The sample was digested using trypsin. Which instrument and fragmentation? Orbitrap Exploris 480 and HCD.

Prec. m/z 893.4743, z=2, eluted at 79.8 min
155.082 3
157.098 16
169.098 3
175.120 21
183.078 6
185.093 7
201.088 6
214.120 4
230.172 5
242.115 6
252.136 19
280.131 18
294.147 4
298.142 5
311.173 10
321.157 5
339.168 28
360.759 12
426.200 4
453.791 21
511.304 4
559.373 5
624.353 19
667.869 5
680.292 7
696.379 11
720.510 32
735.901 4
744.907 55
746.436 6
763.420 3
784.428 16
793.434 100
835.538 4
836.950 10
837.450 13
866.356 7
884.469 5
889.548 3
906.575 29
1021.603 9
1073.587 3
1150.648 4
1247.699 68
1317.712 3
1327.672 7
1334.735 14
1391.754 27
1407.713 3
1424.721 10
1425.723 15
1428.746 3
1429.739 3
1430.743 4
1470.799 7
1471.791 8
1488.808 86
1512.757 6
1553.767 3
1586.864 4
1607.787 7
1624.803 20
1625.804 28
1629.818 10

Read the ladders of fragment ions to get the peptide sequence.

In neutral form, the 2+ precursor at m/z 893.4743 has a mass of 1784.934 Da.

y ladder, starting at 19.018 for water plus a proton, read from the C-terminus:
y1 175.120: +156.102 = R
y3 720.510: +545.390 = possibly K(+304.21) + L/I
y4 835.538: +115.028 = D
y5 906.575: +71.037 = A
y6 1021.603: +115.028 = D
y7 1150.648: +129.045 = E
y8 1247.699: +97.051 = P
y9 1334.735: +87.036 = S
y10 1391.754: +57.019 = G
y11 1488.808: +97.054 = P
Beyond the last y ion, up to the whole peptide (MH+): 297.13 = an unresolved gap

b series, read from the N-terminus, starting from a proton (1.007):
b2 201.088: +200.081 = possibly A + E, or C + P
b3 298.142: +97.054 = P

That gives [gap 200.081]PPGSPEDAD[gap 545.390]R; these steps do not settle the rest.

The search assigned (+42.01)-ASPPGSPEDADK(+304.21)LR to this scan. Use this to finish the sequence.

The gap of 200.081 is (+42.01)-AS, calculated 200.080.
The gap of 545.390 is K(+304.21)L, calculated 545.386.
The peptide's calculated mass is 1784.923 Da.

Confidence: high
Labelled peaks:
- 175.120: y1
- 720.510: y3
- 835.538: y4
- 906.575: y5
- 1021.603: y6
- 1150.648: y7
- 1247.699: y8
- 624.353: y8²⁺
- 1334.735: y9
- 667.869: y9²⁺
- 1391.754: y10
- 696.379: y10²⁺
- 1488.808: y11
- 744.907: y11²⁺
- 793.434: y12²⁺
- 836.950: y13²⁺
- 201.088: b2
- 298.142: b3
- 889.548: y5-NH3
- 1317.712: y9-NH3
- 1470.799: y11-H2O
- 1471.791: y11-NH3
- 735.901: y11-H2O²⁺
- 784.428: y12-H2O²⁺
- 183.078: b2-H2O
- 280.131: b3-H2O
- 884.469: parent-H2O²⁺
- 155.082: PG internal
- 157.098: SP-CO internal
- 185.093: SP internal
- 242.115: PGS internal
- 252.136: PPG internal
- 339.168: SPPG internal
- 837.450: y13²⁺ M+1